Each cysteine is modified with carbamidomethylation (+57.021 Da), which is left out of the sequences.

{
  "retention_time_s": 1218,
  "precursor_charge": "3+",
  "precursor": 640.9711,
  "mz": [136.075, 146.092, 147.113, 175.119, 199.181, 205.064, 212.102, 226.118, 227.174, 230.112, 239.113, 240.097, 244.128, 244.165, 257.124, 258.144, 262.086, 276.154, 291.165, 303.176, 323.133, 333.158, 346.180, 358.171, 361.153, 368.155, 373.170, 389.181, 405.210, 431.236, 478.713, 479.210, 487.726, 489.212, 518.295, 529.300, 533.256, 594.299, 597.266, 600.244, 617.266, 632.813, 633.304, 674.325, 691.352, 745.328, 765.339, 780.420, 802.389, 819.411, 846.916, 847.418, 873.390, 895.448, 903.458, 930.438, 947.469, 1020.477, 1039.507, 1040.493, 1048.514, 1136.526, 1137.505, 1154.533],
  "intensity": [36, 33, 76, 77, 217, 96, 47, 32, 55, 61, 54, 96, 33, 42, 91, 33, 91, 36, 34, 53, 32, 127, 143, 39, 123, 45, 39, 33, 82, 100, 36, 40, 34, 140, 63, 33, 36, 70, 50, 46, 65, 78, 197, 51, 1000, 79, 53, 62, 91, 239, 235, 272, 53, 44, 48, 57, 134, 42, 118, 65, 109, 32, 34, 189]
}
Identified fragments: y5 (691.352), y6 (819.411), y5^2 (346.180), b5 (489.212), y7 (947.469), a4 (333.158), b4 (361.153), y8 (1048.514), y3 (431.236), b2 (205.064), internal QQ (257.124), b3 (262.086), y6-NH3 (802.389), b7 (745.328), y1 (175.119), y4 (594.299), b6 (617.266), internal QT (230.112), y7-NH3 (930.438), y2 (303.176), b8 (873.390), y5-NH3 (674.325), internal QT-H2O (212.102), b6-NH3 (600.244), internal QQT (358.171), imm Y (136.075), internal QPY (389.181), internal QP (226.118)
ID: M[Oxidation]GGVQQQQTQQPYQQR
Reliability: near certain
Elemental formula: C78H125N27O28S
Calculated mass: 1919.8908 Da
Precursor error: +0.3 ppm
Share of listed intensity explained: 55%
Backbone bonds with an ion: 14 of 15
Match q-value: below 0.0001
Precursor neutral mass: 1919.891 Da
Order not fixed by the main ion series: M1-G2
Another precursor seems to contribute: KDGSDYVINGSK, charge 2, m/z 641.81; its peaks: y1 (147.113), b2 (244.128), y3 (291.165), y4 (405.210), y5 (518.295), b7 (765.339), y7 (780.420), y8 (895.448), y10 (1039.507), b11 (1136.526), y11 (1154.533)

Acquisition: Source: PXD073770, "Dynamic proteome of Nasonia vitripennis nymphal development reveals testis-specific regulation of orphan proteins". The material is from Nasonia vitripennis. The peptides result from digestion with trypsin. MS instrument: Q Exactive HF.